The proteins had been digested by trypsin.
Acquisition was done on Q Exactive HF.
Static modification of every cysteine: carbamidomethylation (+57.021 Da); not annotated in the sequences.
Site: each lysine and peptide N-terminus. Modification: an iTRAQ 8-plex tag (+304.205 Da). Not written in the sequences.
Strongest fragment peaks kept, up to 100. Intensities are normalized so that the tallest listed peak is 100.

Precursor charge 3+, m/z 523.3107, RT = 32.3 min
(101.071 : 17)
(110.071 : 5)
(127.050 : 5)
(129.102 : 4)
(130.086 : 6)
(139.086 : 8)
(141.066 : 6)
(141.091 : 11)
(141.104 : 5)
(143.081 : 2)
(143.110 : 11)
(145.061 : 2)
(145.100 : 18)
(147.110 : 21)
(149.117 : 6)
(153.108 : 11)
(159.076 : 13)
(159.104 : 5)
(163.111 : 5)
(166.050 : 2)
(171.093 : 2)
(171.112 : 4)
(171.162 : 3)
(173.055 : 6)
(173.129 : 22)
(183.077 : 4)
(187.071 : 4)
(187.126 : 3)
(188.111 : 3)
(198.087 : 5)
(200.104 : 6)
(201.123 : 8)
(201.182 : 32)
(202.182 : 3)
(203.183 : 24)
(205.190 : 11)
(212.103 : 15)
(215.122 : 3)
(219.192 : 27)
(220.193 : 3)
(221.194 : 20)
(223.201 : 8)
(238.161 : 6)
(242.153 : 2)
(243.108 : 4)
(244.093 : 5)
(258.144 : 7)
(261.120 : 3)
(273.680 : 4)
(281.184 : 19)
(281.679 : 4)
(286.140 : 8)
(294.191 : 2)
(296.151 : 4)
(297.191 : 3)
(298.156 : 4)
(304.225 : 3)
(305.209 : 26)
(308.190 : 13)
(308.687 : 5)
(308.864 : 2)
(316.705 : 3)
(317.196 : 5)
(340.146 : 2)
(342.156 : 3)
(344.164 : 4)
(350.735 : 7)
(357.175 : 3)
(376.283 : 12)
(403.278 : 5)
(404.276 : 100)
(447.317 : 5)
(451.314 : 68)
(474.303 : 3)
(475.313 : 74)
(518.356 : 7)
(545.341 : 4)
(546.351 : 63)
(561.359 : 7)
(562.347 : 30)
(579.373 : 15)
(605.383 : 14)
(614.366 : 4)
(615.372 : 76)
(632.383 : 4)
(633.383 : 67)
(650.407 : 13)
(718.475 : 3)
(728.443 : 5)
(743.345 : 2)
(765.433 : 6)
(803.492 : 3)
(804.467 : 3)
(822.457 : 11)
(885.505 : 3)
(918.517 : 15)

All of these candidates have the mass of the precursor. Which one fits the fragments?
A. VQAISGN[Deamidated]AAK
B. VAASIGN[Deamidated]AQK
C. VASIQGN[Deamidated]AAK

Answer: B

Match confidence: 99%
Fragment matches: 451.314: y1 | 579.373: y2 | 650.407: y3 | 765.433: y4 | 822.457: y5 | 404.276: b1 | 475.313: b2 | 546.351: b3 | 633.383: b4 | 803.492: b6 | 918.517: b7 | 561.359: y2-H2O | 562.347: y2-NH3 | 281.679: y2-NH3(2+) | 317.196: y3-NH3(2+) | 615.372: b4-H2O | 376.283: a1 | 447.317: a2 | 518.356: a3 | 605.383: a4 | 141.066: int(AS-H2O) | 143.081: int(AA) | 145.061: int(GN[Deamidated]-CO) | 159.076: int(AS) | 171.112: int(IG) | 173.055: int(GN[Deamidated]) | 173.129: int(SI-CO) | 187.071: int(N[Deamidated]A) | 201.123: int(SI) | 244.093: int(GN[Deamidated]A) | 258.144: int(SIG) | 357.175: int(IGN[Deamidated]A) | 101.071: Imm-Q | 305.209: whole tag